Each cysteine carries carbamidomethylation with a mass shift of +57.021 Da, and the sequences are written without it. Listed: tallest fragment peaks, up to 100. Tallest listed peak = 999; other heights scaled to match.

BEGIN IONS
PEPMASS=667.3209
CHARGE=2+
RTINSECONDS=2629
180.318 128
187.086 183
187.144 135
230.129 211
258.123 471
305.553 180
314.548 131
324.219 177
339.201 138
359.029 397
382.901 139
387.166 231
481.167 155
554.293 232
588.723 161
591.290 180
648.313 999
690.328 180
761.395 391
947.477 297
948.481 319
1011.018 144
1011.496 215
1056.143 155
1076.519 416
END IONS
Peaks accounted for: y6 648.31, b2 258.12, y9 1076.52, y7 761.40, y8 M+1 948.48, y8 947.48, b3 387.17, a2 230.13, y5 591.29
Leading candidate: AWEWIGPTMSR
Est. probability: 99%
Chemical formula: C61H88N16O16S
Mass error: -0.9 ppm
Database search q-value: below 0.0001
Species: Chaetomium thermophilum
Stretches of unproven order: A1-W2, P7-R11

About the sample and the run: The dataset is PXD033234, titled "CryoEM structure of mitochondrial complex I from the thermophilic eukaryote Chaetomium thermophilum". The specimen is from Thermochaetoides thermophila. Conditions of this sample: material: purified mitochondrial complex I. Digested with trypsin. Fragmentation by HCD; spectra measured on Orbitrap Fusion Lumos.